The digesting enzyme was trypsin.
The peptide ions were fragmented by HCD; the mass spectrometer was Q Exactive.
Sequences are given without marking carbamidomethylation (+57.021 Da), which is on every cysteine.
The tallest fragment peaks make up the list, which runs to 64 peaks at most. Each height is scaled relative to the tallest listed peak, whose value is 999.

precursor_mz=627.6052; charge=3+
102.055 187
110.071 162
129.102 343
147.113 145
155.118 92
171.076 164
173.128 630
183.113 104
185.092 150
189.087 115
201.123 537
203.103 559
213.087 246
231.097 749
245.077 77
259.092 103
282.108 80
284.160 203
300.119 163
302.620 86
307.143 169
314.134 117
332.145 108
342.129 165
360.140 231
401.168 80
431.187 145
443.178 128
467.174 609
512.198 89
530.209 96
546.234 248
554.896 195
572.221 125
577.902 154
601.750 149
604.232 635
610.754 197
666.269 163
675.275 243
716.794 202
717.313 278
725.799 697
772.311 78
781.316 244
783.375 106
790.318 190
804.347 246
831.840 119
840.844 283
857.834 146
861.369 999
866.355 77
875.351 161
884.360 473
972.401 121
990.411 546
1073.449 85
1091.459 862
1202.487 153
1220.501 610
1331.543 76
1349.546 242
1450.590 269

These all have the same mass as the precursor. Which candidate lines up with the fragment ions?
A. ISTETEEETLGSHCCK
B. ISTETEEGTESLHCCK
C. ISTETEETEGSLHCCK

C, ISTETEETEGSLHCCK. Match counts for b and y ions: 19 for A, 19 for B and 22 for C.

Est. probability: 0.99
Ions assigned: y1 = 147.113 | y2 = 307.143 | y3 = 467.174 | y4 = 604.232 | y4(2+) = 302.620 | y5 = 717.313 | y6 = 804.347 | y7 = 861.369 | y7(2+) = 431.187 | y8 = 990.411 | y9 = 1091.459 | y9(2+) = 546.234 | y10 = 1220.501 | y10(2+) = 610.754 | y11 = 1349.546 | y11(2+) = 675.275 | y12 = 1450.590 | y12(2+) = 725.799 | y13(2+) = 790.318 | y14(2+) = 840.844 | y15(2+) = 884.360 | b2 = 201.123 | y1-H2O = 129.102 | y8-H2O = 972.401 | y9-H2O = 1073.449 | y10-H2O = 1202.487 | y10-H2O(2+) = 601.750 | y11-H2O = 1331.543 | y11-H2O(2+) = 666.269 | y12-H2O(2+) = 716.794 | y13-H2O(2+) = 781.316 | y14-H2O(2+) = 831.840 | y15-H2O(2+) = 875.351 | b2-H2O = 183.113 | b3-H2O = 284.160 | a2 = 173.128 | internal ST-H2O = 171.076 | internal ST = 189.087 | internal TE-CO = 203.103 | internal TE-H2O = 213.087 | internal TE = 231.097 | internal EE = 259.092 | internal TET-H2O = 314.134 | internal TET = 332.145 | internal ETE-H2O = 342.129 | internal ETE = 360.140 | Imm-E = 102.055 | Imm-H = 110.071